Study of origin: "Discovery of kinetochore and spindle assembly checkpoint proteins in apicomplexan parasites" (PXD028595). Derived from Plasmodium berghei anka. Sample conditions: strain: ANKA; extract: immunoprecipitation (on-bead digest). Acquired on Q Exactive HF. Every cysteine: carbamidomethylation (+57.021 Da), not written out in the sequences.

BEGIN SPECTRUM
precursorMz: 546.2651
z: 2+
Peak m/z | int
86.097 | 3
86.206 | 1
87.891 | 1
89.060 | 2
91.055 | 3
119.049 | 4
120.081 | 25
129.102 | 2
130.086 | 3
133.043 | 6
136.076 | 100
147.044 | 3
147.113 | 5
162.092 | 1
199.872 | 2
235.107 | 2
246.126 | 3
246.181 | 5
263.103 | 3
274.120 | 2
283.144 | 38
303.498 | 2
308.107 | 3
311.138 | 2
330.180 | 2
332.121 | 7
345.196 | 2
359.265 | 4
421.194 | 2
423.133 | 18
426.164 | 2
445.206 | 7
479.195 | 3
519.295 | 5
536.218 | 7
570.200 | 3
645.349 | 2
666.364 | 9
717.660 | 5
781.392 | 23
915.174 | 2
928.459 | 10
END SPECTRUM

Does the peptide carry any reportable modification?
No reportable modification.

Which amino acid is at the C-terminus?
Lysine [K].

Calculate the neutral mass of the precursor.
1090.516 Da, calculated as (m/z − 1.00728) × 2.

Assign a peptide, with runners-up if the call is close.
YFDFCIVK, probability 99%

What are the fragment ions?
[(136.076, "immonium Y"), (283.144, "a2"), (120.081, "immonium F"), (781.392, "y6"), (423.133, "int DFC"), (928.459, "y7"), (666.364, "y5"), (536.218, "int DFCI"), (133.043, "immonium C(cam)"), (147.113, "y1"), (246.181, "y2"), (519.295, "y4"), (359.265, "y3"), (263.103, "int FD"), (130.086, "y1-NH3"), (308.107, "int FC"), (246.126, "int CI-CO"), (570.200, "int FDFC"), (86.097, "immonium L/I"), (129.102, "y1-H2O"), (235.107, "int FD-CO"), (311.138, "b2"), (421.194, "int FCI"), (426.164, "b3"), (274.120, "int CI")]

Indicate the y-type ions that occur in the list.
y1, y2, y3, y4, y5, y6 and y7.

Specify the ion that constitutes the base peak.
m/z 136.076: immonium Y, the immonium ion of tyrosine.